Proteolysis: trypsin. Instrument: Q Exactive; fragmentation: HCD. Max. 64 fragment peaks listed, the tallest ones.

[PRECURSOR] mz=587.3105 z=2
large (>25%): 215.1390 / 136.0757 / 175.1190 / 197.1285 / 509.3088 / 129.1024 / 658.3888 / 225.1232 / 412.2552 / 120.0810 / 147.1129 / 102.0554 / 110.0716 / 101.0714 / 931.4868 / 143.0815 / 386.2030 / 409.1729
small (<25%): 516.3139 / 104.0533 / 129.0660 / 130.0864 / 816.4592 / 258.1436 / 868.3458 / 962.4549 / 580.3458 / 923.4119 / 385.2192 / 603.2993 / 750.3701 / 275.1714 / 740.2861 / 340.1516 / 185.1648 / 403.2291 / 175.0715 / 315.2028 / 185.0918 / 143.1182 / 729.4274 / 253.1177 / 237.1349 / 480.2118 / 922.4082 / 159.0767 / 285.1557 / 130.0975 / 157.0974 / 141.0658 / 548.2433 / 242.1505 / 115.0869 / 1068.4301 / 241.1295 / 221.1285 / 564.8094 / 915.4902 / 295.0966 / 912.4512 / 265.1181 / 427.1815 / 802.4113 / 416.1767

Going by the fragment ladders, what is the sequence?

From precursor m/z 587.3105 and charge 2+, the neutral mass comes to 1172.606 Da.

Beginning at water plus a proton (19.018), read the y ions from the C-terminus:
y1 147.1129: +128.0951 = K
y2 275.1714: +128.0585 = Q
y3 403.2291: +128.0577 = Q
y4 516.3139: +113.0848 = L/I
y6 658.3888: +142.0749 = a mass that would fit A + A
y7 729.4274: +71.0386 = A
y8 816.4592: +87.0318 = S
y9 931.4868: +115.0276 = D
From the final y ion to the full peptide (MH+): 242.13 = a gap consistent with E + L/I, or K + N

That gives [242.13 Da]DSA[142.0749 Da]LQQK; these steps do not settle the rest. L = Leu or Ile.

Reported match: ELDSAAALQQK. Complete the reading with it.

Gap 242.13 -> EL (242.127)
Gap 142.0749 -> AA (142.074)
The peptide's calculated mass is 1172.604 Da.

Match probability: 99%
Ions assigned:
y1	147.1129
y2	275.1714
y3	403.2291
y4	516.3139
y6	658.3888
y7	729.4274
y8	816.4592
y9	931.4868
y1-H2O	129.1024
y1-NH3	130.0864
y2-NH3	258.1436
y3-H2O	385.2192
y3-NH3	386.2030
b2-H2O	225.1232
b3-H2O	340.1516
b4-H2O	427.1815
a1	102.0554
a2	215.1390
imm(Q)	101.0714